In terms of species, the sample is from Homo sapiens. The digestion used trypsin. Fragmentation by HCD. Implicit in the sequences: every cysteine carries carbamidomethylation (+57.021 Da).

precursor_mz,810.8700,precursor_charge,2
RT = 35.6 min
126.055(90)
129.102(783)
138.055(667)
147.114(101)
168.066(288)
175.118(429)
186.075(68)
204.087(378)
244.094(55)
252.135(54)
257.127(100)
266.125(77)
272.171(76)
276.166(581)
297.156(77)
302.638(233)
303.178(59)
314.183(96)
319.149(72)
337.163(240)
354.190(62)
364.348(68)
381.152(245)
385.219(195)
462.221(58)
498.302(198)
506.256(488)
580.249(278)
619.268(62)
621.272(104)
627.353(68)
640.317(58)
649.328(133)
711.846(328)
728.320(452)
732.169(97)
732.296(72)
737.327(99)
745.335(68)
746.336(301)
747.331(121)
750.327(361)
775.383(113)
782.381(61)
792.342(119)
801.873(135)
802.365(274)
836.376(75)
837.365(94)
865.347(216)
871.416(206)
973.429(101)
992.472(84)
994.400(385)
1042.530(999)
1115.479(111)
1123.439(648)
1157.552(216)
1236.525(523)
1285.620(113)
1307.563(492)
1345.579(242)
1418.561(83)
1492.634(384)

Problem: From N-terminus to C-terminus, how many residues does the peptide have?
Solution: The peptide is 14 residues long.

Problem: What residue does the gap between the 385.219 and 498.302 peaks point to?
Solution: The residue matching the gap of 113.083 is leucine or isoleucine (L/I), residue mass 113.084.

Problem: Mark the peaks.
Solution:
ion	m/z
y1	175.118
y2	276.166
b3-NH3	297.156
b3	314.183
b4	385.219
b5	498.302
y4	506.256
b6	627.353
y6	750.327
prec-H2O^2+	801.873
prec-NH3^2+	802.365
y7	865.347
b8	871.416
y8	994.400
b10	1115.479
y9	1123.439
y10	1236.525
y11	1307.563
b12	1345.579
y13	1492.634

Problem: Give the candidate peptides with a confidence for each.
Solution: KGQALEEDEDTETR 99%

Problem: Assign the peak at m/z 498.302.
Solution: The peak at m/z 498.302 is the ion b5, which here means the first 5 residues (KGQAL), charge 1+.

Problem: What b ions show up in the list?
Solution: b3, b4, b5, b6, b8, b10 and b12.